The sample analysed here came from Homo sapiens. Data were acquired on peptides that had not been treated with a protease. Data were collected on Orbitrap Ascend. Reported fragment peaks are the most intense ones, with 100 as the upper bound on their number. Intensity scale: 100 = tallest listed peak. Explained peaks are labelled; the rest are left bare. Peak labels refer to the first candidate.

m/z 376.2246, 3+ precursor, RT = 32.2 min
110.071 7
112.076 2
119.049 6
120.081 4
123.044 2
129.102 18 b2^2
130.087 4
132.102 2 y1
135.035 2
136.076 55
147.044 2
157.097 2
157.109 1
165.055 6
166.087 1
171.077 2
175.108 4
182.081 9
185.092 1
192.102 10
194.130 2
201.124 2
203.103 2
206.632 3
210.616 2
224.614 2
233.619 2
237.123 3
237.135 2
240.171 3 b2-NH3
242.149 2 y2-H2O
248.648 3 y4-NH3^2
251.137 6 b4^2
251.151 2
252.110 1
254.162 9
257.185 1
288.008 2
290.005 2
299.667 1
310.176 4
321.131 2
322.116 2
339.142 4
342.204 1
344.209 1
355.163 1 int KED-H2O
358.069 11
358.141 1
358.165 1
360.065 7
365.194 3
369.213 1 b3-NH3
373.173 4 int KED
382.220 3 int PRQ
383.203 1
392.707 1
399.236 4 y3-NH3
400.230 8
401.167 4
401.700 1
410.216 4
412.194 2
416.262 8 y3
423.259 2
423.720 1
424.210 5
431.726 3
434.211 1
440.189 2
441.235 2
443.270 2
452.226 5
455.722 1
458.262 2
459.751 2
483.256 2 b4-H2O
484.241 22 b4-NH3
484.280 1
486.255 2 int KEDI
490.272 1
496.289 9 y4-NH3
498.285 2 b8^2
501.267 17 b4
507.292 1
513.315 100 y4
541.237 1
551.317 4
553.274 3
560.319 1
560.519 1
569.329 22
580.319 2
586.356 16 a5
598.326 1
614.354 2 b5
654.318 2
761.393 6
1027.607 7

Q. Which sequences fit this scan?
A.
#1 KKEDIPRQL: very strong

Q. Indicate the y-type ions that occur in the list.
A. y1, y3 and y4.